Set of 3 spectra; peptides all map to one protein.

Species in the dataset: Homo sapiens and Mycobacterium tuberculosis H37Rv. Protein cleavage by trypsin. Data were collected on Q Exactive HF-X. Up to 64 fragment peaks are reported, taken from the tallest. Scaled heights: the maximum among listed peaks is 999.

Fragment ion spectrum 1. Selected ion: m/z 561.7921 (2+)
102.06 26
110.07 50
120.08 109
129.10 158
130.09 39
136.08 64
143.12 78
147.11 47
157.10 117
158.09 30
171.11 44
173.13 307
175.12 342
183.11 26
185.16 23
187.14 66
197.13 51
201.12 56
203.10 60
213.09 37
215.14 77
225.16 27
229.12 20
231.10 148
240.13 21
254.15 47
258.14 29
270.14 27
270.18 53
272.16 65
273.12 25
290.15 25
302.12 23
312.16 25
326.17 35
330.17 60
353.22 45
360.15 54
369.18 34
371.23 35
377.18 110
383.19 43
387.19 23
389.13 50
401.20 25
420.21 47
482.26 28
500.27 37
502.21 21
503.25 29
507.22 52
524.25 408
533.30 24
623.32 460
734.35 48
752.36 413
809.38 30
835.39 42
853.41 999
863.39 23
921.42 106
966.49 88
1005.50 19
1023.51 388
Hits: {"VGITEVFSDR": "confident"}
Assigned peaks: 175.12 = y1 | 290.15 = y2 | 377.18 = y3 | 524.25 = y4 | 623.32 = y5 | 752.36 = y6 | 853.41 = y7 | 966.49 = y8 | 1023.51 = y9 | 157.10 = b2 | 270.18 = b3 | 371.23 = b4 | 500.27 = b5 | 158.09 = y1-NH3 | 273.12 = y2-NH3 | 360.15 = y3-NH3 | 507.22 = y4-NH3 | 734.35 = y6-H2O | 835.39 = y7-H2O | 1005.50 = y9-H2O | 503.25 = y9-H2O++ | 353.22 = b4-H2O | 482.26 = b5-H2O | 129.10 = a2 | 143.12 = int(GI-CO) | 171.11 = int(GI) | 187.14 = int(IT-CO) | 197.13 = int(IT-H2O) | 201.12 = int(EV-CO) | 203.10 = int(TE-CO) | 213.09 = int(TE-H2O) | 215.14 = int(IT) | 229.12 = int(EV) | 231.10 = int(TE) | 254.15 = int(GIT-H2O) | 272.16 = int(GIT) | 312.16 = int(TEV-H2O) | 330.17 = int(TEV) | 401.20 = int(GITE) | 102.06 = imm E | 120.08 = imm F

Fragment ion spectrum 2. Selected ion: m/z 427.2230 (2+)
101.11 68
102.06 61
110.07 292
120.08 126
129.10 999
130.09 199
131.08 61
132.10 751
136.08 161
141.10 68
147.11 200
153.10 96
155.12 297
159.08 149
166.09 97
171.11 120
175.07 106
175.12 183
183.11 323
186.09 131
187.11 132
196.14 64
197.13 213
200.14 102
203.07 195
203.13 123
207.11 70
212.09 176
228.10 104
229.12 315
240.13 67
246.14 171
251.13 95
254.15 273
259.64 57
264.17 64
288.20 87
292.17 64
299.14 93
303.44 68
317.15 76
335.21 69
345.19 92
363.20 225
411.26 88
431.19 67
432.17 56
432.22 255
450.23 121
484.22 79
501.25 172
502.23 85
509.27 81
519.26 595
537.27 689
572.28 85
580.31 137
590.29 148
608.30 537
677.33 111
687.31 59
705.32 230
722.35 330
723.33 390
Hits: {"KYASSANL": "confident"}
Assigned peaks: 132.10 = y1 | 246.14 = y2 | 292.17 = b2 | 363.20 = b3 | 450.23 = b4 | 537.27 = b5 | 608.30 = b6 | 722.35 = b7 | 229.12 = y2-NH3 | 345.19 = b3-H2O | 432.22 = b4-H2O | 519.26 = b5-H2O | 590.29 = b6-H2O | 705.32 = b7-NH3 | 101.11 = a1 | 264.17 = a2 | 335.21 = a3 | 509.27 = a5 | 580.31 = a6 | 131.08 = int(AS-CO) | 159.08 = int(AS) | 175.07 = int(SS) | 186.09 = int(AN) | 317.15 = int(ASSA) | 136.08 = imm Y

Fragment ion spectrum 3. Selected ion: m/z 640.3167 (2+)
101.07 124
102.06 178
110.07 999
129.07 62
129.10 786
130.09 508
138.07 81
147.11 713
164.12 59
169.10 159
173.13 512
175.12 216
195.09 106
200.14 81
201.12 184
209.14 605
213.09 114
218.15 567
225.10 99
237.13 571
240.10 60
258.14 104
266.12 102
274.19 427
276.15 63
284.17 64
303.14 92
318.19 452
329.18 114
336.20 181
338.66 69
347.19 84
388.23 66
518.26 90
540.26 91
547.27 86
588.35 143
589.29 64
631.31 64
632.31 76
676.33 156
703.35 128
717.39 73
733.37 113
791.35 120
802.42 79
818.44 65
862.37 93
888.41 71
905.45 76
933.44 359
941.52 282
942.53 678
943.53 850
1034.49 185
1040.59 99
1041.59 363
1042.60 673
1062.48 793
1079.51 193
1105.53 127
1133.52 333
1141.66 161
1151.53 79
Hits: {"SINFRDAEEAK": "confident"}
Assigned peaks: 147.11 = y1 | 218.15 = y2 | 347.19 = y3 | 547.27 = y5 | 1079.51 = y9 | 540.26 = y9++ | 201.12 = b2 | 733.37 = b6 | 933.44 = b8 | 1062.48 = b9 | 1133.52 = b10 | 129.10 = y1-H2O | 130.09 = y1-NH3 | 200.14 = y2-H2O | 329.18 = y3-H2O | 173.13 = a2 | 905.45 = a8 | 1034.49 = a9 | 1105.53 = a10 | 631.31 = precursor-H2O++ | 102.06 = imm E

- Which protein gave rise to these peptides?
  Alpha-1-antiproteinase (SERPINA1, P34955, Bos taurus).

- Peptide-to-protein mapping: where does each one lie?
  SINFRDAEEAK (166-176), KYASSANL (301-308), VGITEVFSDR (328-337).

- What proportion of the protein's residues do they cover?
  A total of 29 of 416 residues (7%).